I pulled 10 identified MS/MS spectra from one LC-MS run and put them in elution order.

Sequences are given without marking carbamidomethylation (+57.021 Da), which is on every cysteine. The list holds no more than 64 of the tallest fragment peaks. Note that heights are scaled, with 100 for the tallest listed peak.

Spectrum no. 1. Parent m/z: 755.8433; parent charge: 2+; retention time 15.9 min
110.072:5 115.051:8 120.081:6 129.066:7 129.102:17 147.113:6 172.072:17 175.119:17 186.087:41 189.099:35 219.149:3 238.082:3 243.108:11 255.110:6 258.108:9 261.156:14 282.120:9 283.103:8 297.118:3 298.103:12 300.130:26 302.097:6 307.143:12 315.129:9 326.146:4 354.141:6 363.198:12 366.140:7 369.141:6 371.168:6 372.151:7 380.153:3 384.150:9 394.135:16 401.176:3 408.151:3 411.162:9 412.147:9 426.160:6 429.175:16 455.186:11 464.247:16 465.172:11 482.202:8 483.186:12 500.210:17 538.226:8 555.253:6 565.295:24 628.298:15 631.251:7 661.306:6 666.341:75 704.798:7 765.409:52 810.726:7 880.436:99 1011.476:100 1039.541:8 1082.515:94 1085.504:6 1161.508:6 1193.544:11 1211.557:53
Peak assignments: 175.119 = y1, 363.198 = y3, 464.247 = y4, 565.295 = y5, 666.341 = y6, 765.409 = y7, 880.436 = y8, 1011.476 = y9, 1082.515 = y10, 1211.557 = y11, 115.051 = b2, 172.072 = b3, 300.130 = b4, 429.175 = b5, 500.210 = b6, 631.251 = b7, 1193.544 = y11-H2O, 661.306 = y12-H2O^2, 282.120 = b4-H2O, 283.103 = b4-NH3, 411.162 = b5-H2O, 412.147 = b5-NH3, 482.202 = b6-H2O, 483.186 = b6-NH3, 401.176 = a5, 186.087 = int. GQ, 243.108 = int. GGQ, 258.108 = int. QE, 297.118 = int. GQE-H2O, 315.129 = int. GQE, 372.151 = int. GGQE
Rank 1: GGGQEAMDVTTTSTR
How sure: 0.99
Modified residues: none
Bonds covered: 12 of 14
Precursor neutral mass: 1509.672 Da

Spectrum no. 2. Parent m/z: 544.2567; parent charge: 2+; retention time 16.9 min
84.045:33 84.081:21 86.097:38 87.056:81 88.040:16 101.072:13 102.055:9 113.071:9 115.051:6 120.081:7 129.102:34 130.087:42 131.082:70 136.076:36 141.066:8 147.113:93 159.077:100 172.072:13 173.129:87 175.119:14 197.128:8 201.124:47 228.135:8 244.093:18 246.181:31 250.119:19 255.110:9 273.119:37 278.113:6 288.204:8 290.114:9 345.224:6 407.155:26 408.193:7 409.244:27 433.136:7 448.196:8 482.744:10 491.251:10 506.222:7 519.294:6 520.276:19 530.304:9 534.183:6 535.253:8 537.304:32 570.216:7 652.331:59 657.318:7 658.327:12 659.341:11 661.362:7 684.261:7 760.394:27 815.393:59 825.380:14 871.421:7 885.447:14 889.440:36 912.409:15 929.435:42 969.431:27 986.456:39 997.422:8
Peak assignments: 147.113 = y1, 246.181 = y2, 409.244 = y3, 537.304 = y4, 652.331 = y5, 815.393 = y6, 929.435 = y7, 986.456 = y8, 159.077 = b2, 273.119 = b3, 129.102 = y1-H2O, 130.087 = y1-NH3, 519.294 = y4-H2O, 520.276 = y4-NH3, 912.409 = y7-NH3, 969.431 = y8-NH3, 141.066 = b2-H2O, 255.110 = b3-H2O, 534.183 = b5-NH3, 131.082 = a2, 535.253 = prec-H2O^2, 172.072 = int. GN, 244.093 = int. DQ, 250.119 = int. NY-CO, 278.113 = int. NY, 407.155 = int. YDQ, 506.222 = int. DQYV, 570.216 = int. YDQY, 84.045 = Q-NH3 immonium, 84.081 = K-NH3 immonium, 87.056 = N immonium, 88.040 = D immonium, 101.072 = Q immonium, 136.076 = Y immonium
Rank 1: TGNYDQYVK
How sure: 0.99
Modified residues: none
Bonds covered: 8 of 8
Precursor neutral mass: 1086.499 Da

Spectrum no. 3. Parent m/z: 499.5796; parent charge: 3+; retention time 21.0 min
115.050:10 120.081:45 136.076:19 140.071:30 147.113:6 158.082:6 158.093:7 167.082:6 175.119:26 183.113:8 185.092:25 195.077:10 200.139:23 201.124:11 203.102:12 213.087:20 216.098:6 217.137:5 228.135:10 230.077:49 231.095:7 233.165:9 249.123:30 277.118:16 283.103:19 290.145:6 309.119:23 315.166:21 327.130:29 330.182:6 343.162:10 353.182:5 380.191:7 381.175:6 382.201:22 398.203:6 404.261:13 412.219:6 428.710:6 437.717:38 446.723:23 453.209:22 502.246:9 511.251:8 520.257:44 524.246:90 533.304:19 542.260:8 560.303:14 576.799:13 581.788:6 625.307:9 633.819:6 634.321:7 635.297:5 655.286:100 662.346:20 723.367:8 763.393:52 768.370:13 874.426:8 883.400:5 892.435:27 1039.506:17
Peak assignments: 147.113 = y1, 404.261 = y3, 533.304 = y4, 662.346 = y5, 763.393 = y6, 382.201 = y6^2, 892.435 = y7, 446.723 = y7^2, 1039.506 = y8, 520.257 = y8^2, 576.799 = y9^2, 633.819 = y10^2, 231.095 = b2, 874.426 = y7-H2O, 437.717 = y7-H2O^2, 511.251 = y8-H2O^2, 625.307 = y10-NH3^2, 213.087 = b2-H2O, 327.130 = b3-H2O, 203.102 = a2, 120.081 = F immonium, 634.321 = y10^2+i
Rank 1: ETNLFETEETRK
How sure: 0.99
Modified residues: none
Bonds covered: 9 of 11
Precursor neutral mass: 1495.717 Da

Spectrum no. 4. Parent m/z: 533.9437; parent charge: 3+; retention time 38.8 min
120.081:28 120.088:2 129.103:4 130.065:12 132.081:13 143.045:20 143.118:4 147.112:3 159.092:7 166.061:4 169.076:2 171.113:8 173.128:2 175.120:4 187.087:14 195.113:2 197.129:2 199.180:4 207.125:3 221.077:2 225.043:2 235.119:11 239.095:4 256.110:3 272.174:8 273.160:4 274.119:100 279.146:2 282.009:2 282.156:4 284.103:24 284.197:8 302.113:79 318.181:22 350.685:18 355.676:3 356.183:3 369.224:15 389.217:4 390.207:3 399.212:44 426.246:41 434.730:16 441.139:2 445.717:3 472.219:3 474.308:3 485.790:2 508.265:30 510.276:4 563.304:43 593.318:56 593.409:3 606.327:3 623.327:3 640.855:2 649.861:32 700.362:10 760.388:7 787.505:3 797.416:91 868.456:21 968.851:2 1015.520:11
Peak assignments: 175.120 = y1, 272.174 = y2, 369.224 = y3, 426.246 = y4, 563.304 = y5, 282.156 = y5^2, 700.362 = y6, 350.685 = y6^2, 797.416 = y7, 399.212 = y7^2, 868.456 = y8, 434.730 = y8^2, 1015.520 = y9, 508.265 = y9^2, 593.318 = y11^2, 649.861 = y12^2, 302.113 = b2, 472.219 = b4, 284.103 = b2-H2O, 274.119 = a2, 143.118 = int. LG-CO, 171.113 = int. LG, 195.113 = int. PP, 207.125 = int. PH-CO, 235.119 = int. PH, 284.197 = int. LGL, 318.181 = int. GLF, 389.217 = int. GLFA, 120.081 = F immonium, 159.092 = W immonium
Rank 1: DWLGLFAPHHGPPR
How sure: 0.99
Modified residues: none
Bonds covered: 12 of 13
Precursor neutral mass: 1598.809 Da

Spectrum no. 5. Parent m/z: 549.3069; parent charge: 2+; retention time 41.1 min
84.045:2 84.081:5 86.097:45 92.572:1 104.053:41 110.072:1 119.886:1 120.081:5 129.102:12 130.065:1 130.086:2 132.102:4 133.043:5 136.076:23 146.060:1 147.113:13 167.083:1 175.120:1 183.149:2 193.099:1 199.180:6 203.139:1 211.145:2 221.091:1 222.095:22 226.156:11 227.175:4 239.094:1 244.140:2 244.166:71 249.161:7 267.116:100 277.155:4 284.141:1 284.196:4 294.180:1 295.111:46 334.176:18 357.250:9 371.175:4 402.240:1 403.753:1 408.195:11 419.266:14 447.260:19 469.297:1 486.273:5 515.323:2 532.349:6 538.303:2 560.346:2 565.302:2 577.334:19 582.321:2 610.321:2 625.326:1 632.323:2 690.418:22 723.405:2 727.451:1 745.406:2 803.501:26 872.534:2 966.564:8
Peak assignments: 147.113 = y1, 244.166 = y2, 357.250 = y3, 577.334 = y5, 690.418 = y6, 803.501 = y7, 966.564 = y8, 295.111 = b2, 408.195 = b3, 129.102 = y1-H2O, 130.086 = y1-NH3, 226.156 = y2-H2O, 267.116 = a2, 183.149 = int. IP-CO, 193.099 = int. GY-CO, 199.180 = int. LL-CO, 211.145 = int. IP, 221.091 = int. GY, 227.175 = int. LL, 249.161 = int. YL-CO, 277.155 = int. YL, 284.196 = int. LLG, 334.176 = int. LGY, 447.260 = int. YLLG, 84.081 = K-NH3 immonium, 86.097 = L/I immonium, 104.053 = M immonium, 136.076 = Y immonium
Rank 1: MYLLGYIPK
How sure: 0.99
Modified residues: none
Bonds covered: 7 of 8
Precursor neutral mass: 1096.599 Da

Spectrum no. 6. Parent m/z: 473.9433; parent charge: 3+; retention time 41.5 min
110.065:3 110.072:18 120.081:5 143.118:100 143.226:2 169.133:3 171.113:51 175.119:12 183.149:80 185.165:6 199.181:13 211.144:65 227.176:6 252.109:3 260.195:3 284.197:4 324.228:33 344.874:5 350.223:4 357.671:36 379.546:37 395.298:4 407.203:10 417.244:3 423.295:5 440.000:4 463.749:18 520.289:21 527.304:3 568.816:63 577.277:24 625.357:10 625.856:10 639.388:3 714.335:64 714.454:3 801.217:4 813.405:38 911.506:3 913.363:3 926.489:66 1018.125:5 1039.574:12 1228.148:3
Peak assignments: 175.119 = y1, 417.244 = y3, 577.277 = y4, 714.335 = y5, 357.671 = y5^2, 813.405 = y6, 407.203 = y6^2, 926.489 = y7, 463.749 = y7^2, 1039.574 = y8, 520.289 = y8^2, 568.816 = y9^2, 379.546 = y9^3, 625.357 = y10^2, 171.113 = b2, 284.197 = b3, 143.118 = a2, 183.149 = int. LP-CO, 199.181 = int. IL-CO, 211.144 = int. LP, 227.176 = int. IL, 324.228 = int. ILP, 423.295 = int. PILV, 110.072 = H immonium, 625.856 = y10^2+i
Rank 1: GILPILVHCLER
How sure: 0.99
Modified residues: only the fixed ones
Bonds covered: 9 of 11
Precursor neutral mass: 1418.808 Da

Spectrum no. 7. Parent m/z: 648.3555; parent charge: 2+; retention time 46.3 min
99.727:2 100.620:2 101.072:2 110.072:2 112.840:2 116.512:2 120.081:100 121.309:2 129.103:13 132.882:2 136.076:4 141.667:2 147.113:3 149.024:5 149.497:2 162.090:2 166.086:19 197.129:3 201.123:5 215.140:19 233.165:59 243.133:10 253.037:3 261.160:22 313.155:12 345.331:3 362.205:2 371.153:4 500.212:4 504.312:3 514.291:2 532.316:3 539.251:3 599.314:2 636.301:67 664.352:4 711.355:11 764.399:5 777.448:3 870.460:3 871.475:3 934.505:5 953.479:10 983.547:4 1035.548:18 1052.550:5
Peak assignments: 166.086 = y1, 313.155 = y2, 539.251 = y4, 636.301 = y5, 764.399 = y6, 934.505 = y8, 1035.548 = y9, 261.160 = b2, 362.205 = b3, 532.316 = b5, 983.547 = b9, 233.165 = a2, 197.129 = int. LT-H2O, 215.140 = int. LT, 120.081 = F immonium
Rank 1: FLTGIKPPEFF
How sure: 0.99
Modified residues: none
Bonds covered: 7 of 10
Precursor neutral mass: 1294.696 Da

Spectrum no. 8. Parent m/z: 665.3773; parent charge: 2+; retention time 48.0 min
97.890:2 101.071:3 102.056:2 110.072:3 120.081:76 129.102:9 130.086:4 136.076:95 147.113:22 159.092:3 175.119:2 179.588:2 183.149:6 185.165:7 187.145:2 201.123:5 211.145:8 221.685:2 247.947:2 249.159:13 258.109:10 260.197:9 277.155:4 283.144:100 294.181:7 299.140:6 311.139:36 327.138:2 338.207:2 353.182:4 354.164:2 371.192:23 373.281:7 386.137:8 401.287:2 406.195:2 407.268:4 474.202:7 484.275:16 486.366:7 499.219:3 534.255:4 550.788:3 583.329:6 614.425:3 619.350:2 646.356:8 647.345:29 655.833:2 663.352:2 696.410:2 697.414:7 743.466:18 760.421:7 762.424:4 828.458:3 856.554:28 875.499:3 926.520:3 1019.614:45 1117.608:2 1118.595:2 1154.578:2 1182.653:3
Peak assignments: 147.113 = y1, 260.197 = y2, 373.281 = y3, 486.366 = y4, 614.425 = y5, 743.466 = y6, 856.554 = y7, 1019.614 = y8, 311.139 = b2, 474.202 = b3, 129.102 = y1-H2O, 130.086 = y1-NH3, 583.329 = y9-NH3^2, 283.144 = a2, 249.159 = int. YL-CO, 258.109 = int. EQ, 277.155 = int. YL, 353.182 = int. LEQ-H2O, 371.192 = int. LEQ, 406.195 = int. YLE, 484.275 = int. LEQL, 534.255 = int. YLEQ, 101.071 = Q immonium, 102.056 = E immonium, 120.081 = F immonium, 136.076 = Y immonium
Rank 1: FYYLEQLILK
How sure: 0.99
Modified residues: none
Bonds covered: 8 of 9
Precursor neutral mass: 1328.740 Da

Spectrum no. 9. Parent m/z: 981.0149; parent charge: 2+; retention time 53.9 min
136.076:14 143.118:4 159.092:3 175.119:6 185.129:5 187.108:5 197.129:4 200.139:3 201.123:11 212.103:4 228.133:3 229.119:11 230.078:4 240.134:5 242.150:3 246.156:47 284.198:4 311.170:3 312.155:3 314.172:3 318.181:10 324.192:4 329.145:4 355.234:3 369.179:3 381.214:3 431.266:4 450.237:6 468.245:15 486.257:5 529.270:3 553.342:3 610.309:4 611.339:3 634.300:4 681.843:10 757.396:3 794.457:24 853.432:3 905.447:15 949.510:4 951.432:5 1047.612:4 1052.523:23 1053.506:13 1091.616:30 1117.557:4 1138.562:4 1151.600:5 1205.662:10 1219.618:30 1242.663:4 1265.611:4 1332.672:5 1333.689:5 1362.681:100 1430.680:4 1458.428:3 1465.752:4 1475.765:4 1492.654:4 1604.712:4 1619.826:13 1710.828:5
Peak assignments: 175.119 = y1, 246.156 = y2, 634.300 = y5, 905.447 = y8, 1052.523 = y9, 1151.600 = y10, 1265.611 = y11, 1362.681 = y12, 681.843 = y12^2, 1475.765 = y13, 1619.826 = y15, 229.119 = b2, 486.257 = b5, 324.192 = b3-H2O, 381.214 = b4-H2O, 468.245 = b5-H2O, 201.123 = a2, 185.129 = int. AL, 212.103 = int. PN, 311.170 = int. PNV
Rank 1: EVLGSLPNVFSALCLN(+0.98)AR
How sure: 0.99
Modified residues: deamidation on N16
Bonds covered: 11 of 17
Precursor neutral mass: 1960.015 Da

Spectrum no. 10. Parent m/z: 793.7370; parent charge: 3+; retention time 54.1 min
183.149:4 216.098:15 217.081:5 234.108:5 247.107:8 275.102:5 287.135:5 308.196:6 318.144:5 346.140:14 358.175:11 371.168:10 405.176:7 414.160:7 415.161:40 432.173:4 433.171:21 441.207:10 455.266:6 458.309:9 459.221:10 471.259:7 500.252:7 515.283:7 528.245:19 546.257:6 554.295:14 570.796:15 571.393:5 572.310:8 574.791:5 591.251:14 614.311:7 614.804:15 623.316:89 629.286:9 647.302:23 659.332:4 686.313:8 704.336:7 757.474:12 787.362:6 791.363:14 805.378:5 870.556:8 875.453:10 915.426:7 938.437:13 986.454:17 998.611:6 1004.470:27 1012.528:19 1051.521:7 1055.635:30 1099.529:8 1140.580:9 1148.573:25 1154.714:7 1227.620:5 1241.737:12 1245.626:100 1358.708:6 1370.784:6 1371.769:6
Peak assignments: 234.108 = y2, 371.168 = y3, 591.251 = y5, 704.336 = y6, 791.363 = y7, 938.437 = y8, 1051.521 = y9, 1148.573 = y10, 574.791 = y10^2, 1245.626 = y11, 623.316 = y11^2, 1358.708 = y12, 216.098 = y2-H2O, 217.081 = y2-NH3, 1227.620 = y11-H2O, 614.311 = y11-H2O^2, 614.804 = y11-NH3^2, 275.102 = b2-NH3, 346.140 = b3-NH3, 433.171 = b4-NH3, 546.257 = b5-NH3, 647.302 = b6-NH3, 805.378 = b8-NH3, 1004.470 = b10-NH3, 287.135 = int. GTQ, 308.196 = int. LPP, 455.266 = int. PPLF
Rank 1: QYASLTGTQALPPLFSLGYHQS
How sure: 0.90
Modified residues: none
Bonds covered: 10 of 21
Precursor neutral mass: 2378.189 Da

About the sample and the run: organism=Homo sapiens. Recorded for this sample: run type: fraction series; strain: Hep3B; material: cells; health: hepatocellular carcinoma; method: Q Exactive, data-dependent LC-MS/MS; fraction: fraction 18. Ion dissociation was performed by HCD.